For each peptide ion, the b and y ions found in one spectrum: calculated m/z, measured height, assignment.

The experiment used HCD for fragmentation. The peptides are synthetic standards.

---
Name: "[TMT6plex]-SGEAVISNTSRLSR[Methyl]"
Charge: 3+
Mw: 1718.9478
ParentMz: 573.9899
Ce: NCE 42
mzs: [189.135,273.180,276.167,316.696,317.202,367.219,374.224,389.251,424.241,467.757,503.266,524.299,573.833,609.352,666.359,673.372,673.873,702.384,722.901,733.432,766.418,786.456,873.488,934.506,987.531,1047.591]
intensities: [0.630,0.020,0.140,0.060,0.140,0.080,0.110,0.140,0.030,0.060,0.580,0.080,0.080,0.210,0.070,1.000,0.100,0.210,0.030,0.030,0.100,0.150,0.060,0.090,0.040,0.060]
ion: ["y1","y4(2+)","y2","y5(2+)","b1","y6(2+)","b2","y3","y7(2+)","y8(2+)","b3","y9(2+)","y10(2+)","y11(2+)","b11(2+)","b5","y12(2+)","y13(2+)","b12(2+)","y6","b13(2+)","b6","b7","y8","b8","y9"]

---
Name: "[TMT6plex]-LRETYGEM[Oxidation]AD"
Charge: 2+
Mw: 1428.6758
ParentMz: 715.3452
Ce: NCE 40
mzs: [134.045,205.082,343.254,352.117,446.758,475.269,499.355,539.790,613.308,628.398,729.446,892.509,949.530,1078.573]
intensities: [0.100,0.140,0.050,0.030,0.040,0.190,0.030,1.000,0.110,0.030,0.020,0.020,0.080,0.210]
ion: ["y1","y2","b1","y3","b5(2+)","b6(2+)","b2","b7(2+)","b8(2+)","b3","b4","b5","b6","b7"]

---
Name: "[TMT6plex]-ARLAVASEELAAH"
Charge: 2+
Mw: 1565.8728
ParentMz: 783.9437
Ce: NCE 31
mzs: [156.077,227.114,298.151,411.235,457.308,514.309,578.830,635.372,641.430,670.890,706.409,740.498,811.535,1027.610,1156.652,1269.736,1340.774,1411.811]
intensities: [1.000,0.340,0.130,0.060,0.020,0.040,0.290,0.330,0.010,0.400,0.200,0.020,0.010,0.050,0.110,0.060,0.140,0.240]
ion: ["y1","y2","y3","y4","b2","b8(2+)","b9(2+)","b10(2+)","b4","b11(2+)","b12(2+)","b5","b6","b8","b9","b10","b11","b12"]

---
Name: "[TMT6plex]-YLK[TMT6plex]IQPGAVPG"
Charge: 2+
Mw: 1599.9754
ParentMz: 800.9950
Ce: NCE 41
mzs: [173.092,272.160,393.234,506.318,552.863,601.389,629.900,665.418,863.576,976.660,1104.718,1258.792,1329.829]
intensities: [0.400,0.020,0.230,0.170,1.000,0.070,0.660,0.150,0.240,0.100,0.120,0.030,0.020]
ion: ["y2","y3","b1","b2","b5(2+)","b6(2+)","b7(2+)","b8(2+)","b3","b4","b5","b7","b8"]

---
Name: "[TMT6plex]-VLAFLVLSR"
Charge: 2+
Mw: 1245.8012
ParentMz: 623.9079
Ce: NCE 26
mzs: [175.119,329.239,442.323,513.360,587.388,660.428,734.456,773.512,805.493,872.581,918.577,985.665,1072.697]
intensities: [0.714,0.857,0.286,0.214,0.071,0.143,0.214,0.357,0.357,0.643,1.000,0.214,0.286]
ion: ["y1","b1","b2","b3","y5","b4","y6","b5","y7","b6","y8","b7","b8"]

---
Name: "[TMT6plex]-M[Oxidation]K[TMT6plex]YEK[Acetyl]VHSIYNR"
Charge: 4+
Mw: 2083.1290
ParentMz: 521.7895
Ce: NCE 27
mzs: [175.119,367.735,395.204,399.563,444.738,452.225,478.272,507.283,513.788,529.791,544.978,565.309,569.984,598.841,599.332,637.346,648.375,652.341,675.844,716.905,789.400]
intensities: [0.120,0.050,0.480,0.050,0.060,0.350,0.850,0.500,0.160,0.080,0.090,0.370,0.070,0.330,0.330,0.170,0.530,1.000,0.040,0.050,0.210]
ion: ["y1","b2(2+)","y6(2+)","b5(3+)","y7(2+)","y3","b7(3+)","b8(3+)","b4(2+)","y8(2+)","b9(3+)","y4","y11(3+)","b5(2+)","b10(3+)","b11(3+)","b6(2+)","y5","y10(2+)","b7(2+)","y6"]

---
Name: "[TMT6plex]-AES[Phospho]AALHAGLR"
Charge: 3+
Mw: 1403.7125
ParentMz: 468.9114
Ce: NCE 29
mzs: [175.119,277.164,288.203,301.207,333.706,345.224,369.224,404.743,416.262,430.250,495.236,553.320,666.405,668.285,737.442,739.323,852.407]
intensities: [0.090,1.000,0.010,0.020,0.190,0.250,0.070,0.090,0.810,0.180,0.040,0.550,0.070,0.030,0.020,0.100,0.040]
ion: ["y1","y5(2+)","y2","b1","y6(2+)","y3","y7(2+)","y8(2+)","y4","b2","b7(2+)","y5","y6","b4","y7","b5","b6"]

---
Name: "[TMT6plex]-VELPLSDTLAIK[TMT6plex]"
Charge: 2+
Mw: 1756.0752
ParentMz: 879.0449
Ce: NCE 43
mzs: [329.239,376.276,458.281,489.360,560.397,571.365,668.418,673.481,774.529,781.502,889.556,976.588,983.561,1084.609,1186.724,1197.693,1268.730]
intensities: [0.330,0.380,1.000,0.180,0.190,0.360,0.060,0.060,0.100,0.060,0.020,0.050,0.130,0.040,0.100,0.040,0.030]
ion: ["b1","y1","b2","y2","y3","b3","b4","y4","y5","b5","y6","y7","b7","b8","y9","b9","b10"]

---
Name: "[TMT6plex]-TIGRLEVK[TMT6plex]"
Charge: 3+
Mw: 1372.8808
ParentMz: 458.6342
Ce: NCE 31
mzs: [238.176,329.216,331.218,359.239,376.276,385.758,437.290,444.302,450.279,465.800,475.344,499.813,501.323,522.342,604.387,717.471]
intensities: [0.040,0.540,0.160,0.030,1.000,0.040,0.050,0.410,0.680,0.090,0.850,0.130,0.160,0.230,0.440,0.360]
ion: ["y2(2+)","b4(2+)","b1","y4(2+)","y1","b5(2+)","y5(2+)","b2","b6(2+)","y6(2+)","y2","b7(2+)","b3","y7(2+)","y3","y4"]

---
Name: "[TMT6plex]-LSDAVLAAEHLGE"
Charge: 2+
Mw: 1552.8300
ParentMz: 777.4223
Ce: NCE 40
mzs: [148.060,205.082,318.166,343.254,430.286,455.225,545.313,616.350,618.843,715.419,828.503,899.540,970.577,1099.620]
intensities: [0.030,0.040,0.020,0.140,0.060,0.130,0.430,0.490,0.120,1.000,0.460,0.370,0.290,0.330]
ion: ["y1","y2","y3","b1","b2","y4","b3","b4","b10(2+)","b5","b6","b7","b8","b9"]